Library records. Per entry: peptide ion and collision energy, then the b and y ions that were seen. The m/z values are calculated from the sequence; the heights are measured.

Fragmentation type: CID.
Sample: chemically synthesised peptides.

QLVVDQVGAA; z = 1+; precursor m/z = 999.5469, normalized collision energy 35
BEGIN PEAKS
m_z: 440.287 i: 3 annotation: b(4)+
m_z: 445.241 i: 2 annotation: y(5)+
m_z: 555.314 i: 8 annotation: b(5)+
m_z: 560.267 i: 5 annotation: y(6)+
m_z: 659.336 i: 9 annotation: y(7)+
m_z: 683.372 i: 22 annotation: b(6)+
m_z: 758.404 i: 8 annotation: y(8)+
m_z: 782.441 i: 69 annotation: b(7)+
m_z: 839.462 i: 22 annotation: b(8)+
m_z: 871.488 i: 3 annotation: y(9)+
m_z: 910.499 i: 100 annotation: b(9)+
END PEAKS

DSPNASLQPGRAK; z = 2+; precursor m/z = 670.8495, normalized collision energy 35
BEGIN PEAKS
m_z: 218.150 i: 1 annotation: y(2)+
m_z: 328.696 i: 2 annotation: y(6)++
m_z: 374.251 i: 5 annotation: y(3)+
m_z: 385.238 i: 1 annotation: y(7)++
m_z: 414.162 i: 2 annotation: b(4)+
m_z: 431.272 i: 4 annotation: y(4)+
m_z: 464.272 i: 2 annotation: y(9)++
m_z: 485.199 i: 15 annotation: b(5)+
m_z: 521.294 i: 3 annotation: y(10)++
m_z: 528.325 i: 100 annotation: y(5)+
m_z: 562.278 i: 3 annotation: b(11)++
m_z: 569.820 i: 89 annotation: y(11)++
m_z: 572.231 i: 2 annotation: b(6)+
m_z: 597.797 i: 6 annotation: b(12)++
m_z: 613.336 i: 78 annotation: y(12)++
m_z: 656.384 i: 19 annotation: y(6)+
m_z: 685.315 i: 2 annotation: b(7)+
m_z: 769.468 i: 11 annotation: y(7)+
m_z: 813.374 i: 22 annotation: b(8)+
m_z: 856.500 i: 25 annotation: y(8)+
m_z: 910.427 i: 2 annotation: b(9)+
m_z: 927.537 i: 5 annotation: y(9)+
m_z: 967.448 i: 1 annotation: b(10)+
m_z: 1041.580 i: 2 annotation: y(10)+
m_z: 1123.549 i: 5 annotation: b(11)+
m_z: 1194.586 i: 3 annotation: b(12)+
END PEAKS

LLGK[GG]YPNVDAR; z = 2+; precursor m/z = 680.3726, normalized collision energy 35
BEGIN PEAKS
m_z: 227.175 i: 3 annotation: b(2)+
m_z: 246.156 i: 22 annotation: y(2)+
m_z: 361.183 i: 10 annotation: y(3)+
m_z: 417.709 i: 1 annotation: y(7)++
m_z: 460.251 i: 3 annotation: y(4)+
m_z: 526.335 i: 38 annotation: b(4)+
m_z: 538.778 i: 13 annotation: y(8)++
m_z: 567.289 i: 77 annotation: y(9)++
m_z: 574.294 i: 5 annotation: y(5)+
m_z: 623.831 i: 35 annotation: y(10)++
m_z: 671.347 i: 100 annotation: y(6)+
m_z: 689.398 i: 28 annotation: b(5)+
m_z: 786.451 i: 2 annotation: b(6)+
m_z: 834.410 i: 87 annotation: y(7)+
m_z: 900.494 i: 2 annotation: b(7)+
m_z: 999.562 i: 9 annotation: b(8)+
m_z: 1076.548 i: 2 annotation: y(8)+
m_z: 1114.589 i: 24 annotation: b(9)+
m_z: 1133.570 i: 13 annotation: y(9)+
m_z: 1185.626 i: 2 annotation: b(10)+
END PEAKS

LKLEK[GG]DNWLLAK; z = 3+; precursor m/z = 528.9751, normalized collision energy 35
BEGIN PEAKS
m_z: 218.150 i: 27 annotation: y(2)+
m_z: 242.186 i: 33 annotation: b(2)+
m_z: 242.660 i: 10 annotation: b(4)++
m_z: 315.702 i: 4 annotation: y(5)++
m_z: 331.234 i: 48 annotation: y(3)+
m_z: 355.270 i: 14 annotation: b(3)+
m_z: 363.729 i: 22 annotation: b(5)++
m_z: 372.724 i: 5 annotation: y(6)++
m_z: 421.243 i: 32 annotation: b(6)++
m_z: 430.237 i: 4 annotation: y(7)++
m_z: 444.318 i: 97 annotation: y(4)+
m_z: 478.264 i: 35 annotation: b(7)++
m_z: 484.313 i: 34 annotation: b(4)+
m_z: 551.306 i: 46 annotation: y(8)++
m_z: 571.304 i: 35 annotation: b(8)++
m_z: 615.828 i: 16 annotation: y(9)++
m_z: 627.846 i: 40 annotation: b(9)++
m_z: 630.397 i: 73 annotation: y(5)+
m_z: 672.370 i: 100 annotation: y(10)++
m_z: 684.388 i: 49 annotation: b(10)++
m_z: 719.906 i: 38 annotation: b(11)++
m_z: 726.451 i: 5 annotation: b(5)+
m_z: 736.417 i: 47 annotation: y(11)++
m_z: 744.440 i: 28 annotation: y(6)+
m_z: 841.478 i: 11 annotation: b(6)+
m_z: 859.467 i: 21 annotation: y(7)+
m_z: 955.521 i: 5 annotation: b(7)+
m_z: 1101.605 i: 1 annotation: y(8)+
m_z: 1141.600 i: 1 annotation: b(8)+
END PEAKS

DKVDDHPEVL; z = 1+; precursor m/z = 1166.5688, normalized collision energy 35
BEGIN PEAKS
m_z: 457.266 i: 7 annotation: y(4)+
m_z: 458.225 i: 4 annotation: b(4)+
m_z: 573.251 i: 3 annotation: b(5)+
m_z: 594.325 i: 22 annotation: y(5)+
m_z: 709.352 i: 13 annotation: y(6)+
m_z: 710.310 i: 97 annotation: b(6)+
m_z: 807.363 i: 5 annotation: b(7)+
m_z: 824.378 i: 9 annotation: y(7)+
m_z: 923.447 i: 7 annotation: y(8)+
m_z: 936.406 i: 20 annotation: b(8)+
m_z: 1035.474 i: 100 annotation: b(9)+
m_z: 1051.542 i: 33 annotation: y(9)+
END PEAKS

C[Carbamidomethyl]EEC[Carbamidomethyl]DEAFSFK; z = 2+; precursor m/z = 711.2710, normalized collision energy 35
BEGIN PEAKS
m_z: 290.081 i: 8 annotation: b(2)+
m_z: 294.181 i: 6 annotation: y(2)+
m_z: 300.163 i: 2 annotation: y(5)++
m_z: 364.684 i: 3 annotation: y(6)++
m_z: 381.213 i: 27 annotation: y(3)+
m_z: 419.123 i: 12 annotation: b(3)+
m_z: 422.198 i: 2 annotation: y(7)++
m_z: 502.213 i: 2 annotation: y(8)++
m_z: 528.282 i: 19 annotation: y(4)+
m_z: 566.734 i: 7 annotation: y(9)++
m_z: 579.154 i: 7 annotation: b(4)+
m_z: 599.319 i: 19 annotation: y(5)+
m_z: 631.256 i: 3 annotation: y(10)++
m_z: 694.181 i: 100 annotation: b(5)+
m_z: 728.361 i: 16 annotation: y(6)+
m_z: 823.223 i: 6 annotation: b(6)+
m_z: 843.388 i: 14 annotation: y(7)+
m_z: 894.260 i: 7 annotation: b(7)+
m_z: 1003.419 i: 22 annotation: y(8)+
m_z: 1041.329 i: 9 annotation: b(8)+
m_z: 1128.361 i: 4 annotation: b(9)+
m_z: 1132.462 i: 30 annotation: y(9)+
m_z: 1261.504 i: 2 annotation: y(10)+
m_z: 1275.429 i: 3 annotation: b(10)+
END PEAKS

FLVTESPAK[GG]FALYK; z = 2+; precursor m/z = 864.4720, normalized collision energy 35
BEGIN PEAKS
m_z: 261.160 i: 10 annotation: b(2)+
m_z: 310.176 i: 10 annotation: y(2)+
m_z: 360.228 i: 9 annotation: b(3)+
m_z: 423.260 i: 10 annotation: y(3)+
m_z: 461.276 i: 9 annotation: b(4)+
m_z: 477.774 i: 3 annotation: y(7)++
m_z: 494.297 i: 15 annotation: y(4)+
m_z: 526.300 i: 12 annotation: y(8)++
m_z: 544.293 i: 4 annotation: b(9)++
m_z: 569.816 i: 14 annotation: y(9)++
m_z: 590.318 i: 13 annotation: b(5)+
m_z: 634.338 i: 7 annotation: y(10)++
m_z: 641.366 i: 33 annotation: y(5)+
m_z: 653.346 i: 2 annotation: b(11)++
m_z: 677.350 i: 20 annotation: b(6)+
m_z: 684.862 i: 66 annotation: y(11)++
m_z: 709.888 i: 7 annotation: b(12)++
m_z: 734.396 i: 80 annotation: y(12)++
m_z: 774.403 i: 8 annotation: b(7)+
m_z: 790.938 i: 12 annotation: y(13)++
m_z: 791.419 i: 9 annotation: b(13)++
m_z: 845.440 i: 11 annotation: b(8)+
m_z: 883.504 i: 7 annotation: y(6)+
m_z: 954.541 i: 3 annotation: y(7)+
m_z: 1051.594 i: 100 annotation: y(8)+
m_z: 1087.578 i: 12 annotation: b(9)+
m_z: 1138.625 i: 99 annotation: y(9)+
m_z: 1234.647 i: 7 annotation: b(10)+
m_z: 1267.668 i: 34 annotation: y(10)+
m_z: 1305.684 i: 6 annotation: b(11)+
m_z: 1368.716 i: 41 annotation: y(11)+
m_z: 1418.768 i: 13 annotation: b(12)+
m_z: 1467.784 i: 10 annotation: y(12)+
m_z: 1581.831 i: 6 annotation: b(13)+
END PEAKS

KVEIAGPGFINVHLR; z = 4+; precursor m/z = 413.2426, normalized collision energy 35
BEGIN PEAKS
m_z: 271.171 i: 7 annotation: b(5)++
m_z: 288.203 i: 2 annotation: y(2)+
m_z: 299.682 i: 7 annotation: b(6)++
m_z: 348.208 i: 2 annotation: b(7)++
m_z: 351.538 i: 100 annotation: y(9)+++
m_z: 357.213 i: 3 annotation: b(3)+
m_z: 370.545 i: 59 annotation: y(10)+++
m_z: 376.232 i: 3 annotation: y(6)++
m_z: 376.719 i: 10 annotation: b(8)++
m_z: 394.224 i: 5 annotation: y(11)+++
m_z: 431.919 i: 2 annotation: y(12)+++
m_z: 450.253 i: 9 annotation: b(9)++
m_z: 470.297 i: 11 annotation: b(4)+
m_z: 478.277 i: 21 annotation: y(8)++
m_z: 526.804 i: 38 annotation: y(9)++
m_z: 541.334 i: 14 annotation: b(5)+
m_z: 555.314 i: 16 annotation: y(10)++
m_z: 590.833 i: 2 annotation: y(11)++
m_z: 598.356 i: 23 annotation: b(6)+
m_z: 752.430 i: 1 annotation: b(8)+
END PEAKS

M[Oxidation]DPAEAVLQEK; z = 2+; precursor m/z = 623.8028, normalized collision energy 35
BEGIN PEAKS
m_z: 263.070 i: 28 annotation: b(2)+
m_z: 276.155 i: 5 annotation: y(2)+
m_z: 360.122 i: 3 annotation: b(3)+
m_z: 404.214 i: 12 annotation: y(3)+
m_z: 431.159 i: 6 annotation: b(4)+
m_z: 492.772 i: 54 annotation: y(9)++
m_z: 517.298 i: 33 annotation: y(4)+
m_z: 560.202 i: 18 annotation: b(5)+
m_z: 616.366 i: 15 annotation: y(5)+
m_z: 631.239 i: 5 annotation: b(6)+
m_z: 687.404 i: 31 annotation: y(6)+
m_z: 730.308 i: 22 annotation: b(7)+
m_z: 816.446 i: 15 annotation: y(7)+
m_z: 843.392 i: 14 annotation: b(8)+
m_z: 887.483 i: 6 annotation: y(8)+
m_z: 971.450 i: 7 annotation: b(9)+
m_z: 984.536 i: 100 annotation: y(9)+
m_z: 1099.563 i: 3 annotation: y(10)+
m_z: 1100.493 i: 7 annotation: b(10)+
END PEAKS

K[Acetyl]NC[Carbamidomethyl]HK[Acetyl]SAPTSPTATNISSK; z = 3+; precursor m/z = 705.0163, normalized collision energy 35
BEGIN PEAKS
m_z: 234.145 i: 1 annotation: y(2)+
m_z: 285.156 i: 2 annotation: b(2)+
m_z: 321.177 i: 5 annotation: y(3)+
m_z: 376.679 i: 2 annotation: b(5)++
m_z: 411.222 i: 4 annotation: y(8)++
m_z: 420.195 i: 3 annotation: b(6)++
m_z: 434.261 i: 2 annotation: y(4)+
m_z: 445.186 i: 1 annotation: b(3)+
m_z: 455.714 i: 22 annotation: b(7)++
m_z: 459.748 i: 38 annotation: y(9)++
m_z: 503.264 i: 10 annotation: y(10)++
m_z: 504.240 i: 9 annotation: b(8)++
m_z: 548.304 i: 5 annotation: y(5)+
m_z: 553.788 i: 2 annotation: y(11)++
m_z: 554.764 i: 17 annotation: b(9)++
m_z: 582.245 i: 5 annotation: b(4)+
m_z: 598.280 i: 49 annotation: b(10)++
m_z: 602.314 i: 87 annotation: y(12)++
m_z: 637.833 i: 18 annotation: y(13)++
m_z: 646.806 i: 3 annotation: b(11)++
m_z: 649.352 i: 15 annotation: y(6)+
m_z: 681.349 i: 3 annotation: y(14)++
m_z: 697.330 i: 4 annotation: b(12)++
m_z: 720.389 i: 10 annotation: y(7)+
m_z: 732.849 i: 8 annotation: b(13)++
m_z: 752.351 i: 4 annotation: b(5)+
m_z: 766.402 i: 2 annotation: y(15)++
m_z: 783.372 i: 4 annotation: b(14)++
m_z: 821.436 i: 11 annotation: y(8)+
m_z: 834.931 i: 2 annotation: y(16)++
m_z: 839.383 i: 10 annotation: b(6)+
m_z: 840.394 i: 6 annotation: b(15)++
m_z: 896.936 i: 7 annotation: b(16)++
m_z: 910.420 i: 100 annotation: b(7)+
m_z: 914.947 i: 1 annotation: y(17)++
m_z: 918.489 i: 95 annotation: y(9)+
m_z: 940.452 i: 5 annotation: b(17)++
m_z: 971.968 i: 2 annotation: y(18)++
m_z: 983.968 i: 5 annotation: b(18)++
m_z: 1005.521 i: 22 annotation: y(10)+
m_z: 1007.473 i: 2 annotation: b(8)+
m_z: 1106.569 i: 7 annotation: y(11)+
m_z: 1108.520 i: 7 annotation: b(9)+
m_z: 1195.552 i: 15 annotation: b(10)+
m_z: 1203.622 i: 20 annotation: y(12)+
END PEAKS

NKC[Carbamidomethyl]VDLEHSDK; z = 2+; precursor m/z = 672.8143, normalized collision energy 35
BEGIN PEAKS
m_z: 243.145 i: 15 annotation: b(2)+
m_z: 262.140 i: 100 annotation: y(2)+
m_z: 308.140 i: 3 annotation: y(5)++
m_z: 309.139 i: 7 annotation: b(5)++
m_z: 349.172 i: 3 annotation: y(3)+
m_z: 364.682 i: 3 annotation: y(6)++
m_z: 365.681 i: 29 annotation: b(6)++
m_z: 403.176 i: 6 annotation: b(3)+
m_z: 422.196 i: 10 annotation: y(7)++
m_z: 430.203 i: 46 annotation: b(7)++
m_z: 471.730 i: 18 annotation: y(8)++
m_z: 486.231 i: 18 annotation: y(4)+
m_z: 498.732 i: 12 annotation: b(8)++
m_z: 502.244 i: 39 annotation: b(4)+
m_z: 542.248 i: 14 annotation: b(9)++
m_z: 551.745 i: 90 annotation: y(9)++
m_z: 599.761 i: 28 annotation: b(10)++
m_z: 615.273 i: 31 annotation: y(5)+
m_z: 615.793 i: 85 annotation: y(10)++
m_z: 617.271 i: 38 annotation: b(5)+
m_z: 728.357 i: 13 annotation: y(6)+
m_z: 730.355 i: 81 annotation: b(6)+
m_z: 843.384 i: 19 annotation: y(7)+
m_z: 859.398 i: 32 annotation: b(7)+
m_z: 942.453 i: 10 annotation: y(8)+
m_z: 996.457 i: 2 annotation: b(8)+
m_z: 1083.489 i: 60 annotation: b(9)+
m_z: 1102.483 i: 24 annotation: y(9)+
m_z: 1198.516 i: 13 annotation: b(10)+
END PEAKS

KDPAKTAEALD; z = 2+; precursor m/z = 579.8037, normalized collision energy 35
BEGIN PEAKS
m_z: 244.129 i: 23 annotation: b(2)+
m_z: 247.129 i: 4 annotation: y(2)+
m_z: 318.166 i: 1 annotation: y(3)+
m_z: 341.182 i: 1 annotation: b(3)+
m_z: 356.703 i: 1 annotation: b(7)++
m_z: 412.219 i: 9 annotation: b(4)+
m_z: 421.224 i: 2 annotation: b(8)++
m_z: 447.209 i: 2 annotation: y(4)+
m_z: 456.743 i: 5 annotation: b(9)++
m_z: 458.243 i: 6 annotation: y(9)++
m_z: 513.285 i: 51 annotation: b(10)++
m_z: 515.756 i: 1 annotation: y(10)++
m_z: 518.246 i: 1 annotation: y(5)+
m_z: 540.314 i: 10 annotation: b(5)+
m_z: 619.293 i: 3 annotation: y(6)+
m_z: 641.362 i: 2 annotation: b(6)+
m_z: 712.399 i: 5 annotation: b(7)+
m_z: 747.388 i: 4 annotation: y(7)+
m_z: 818.425 i: 2 annotation: y(8)+
m_z: 841.441 i: 9 annotation: b(8)+
m_z: 912.479 i: 10 annotation: b(9)+
m_z: 915.478 i: 100 annotation: y(9)+
m_z: 1030.505 i: 28 annotation: y(10)+
END PEAKS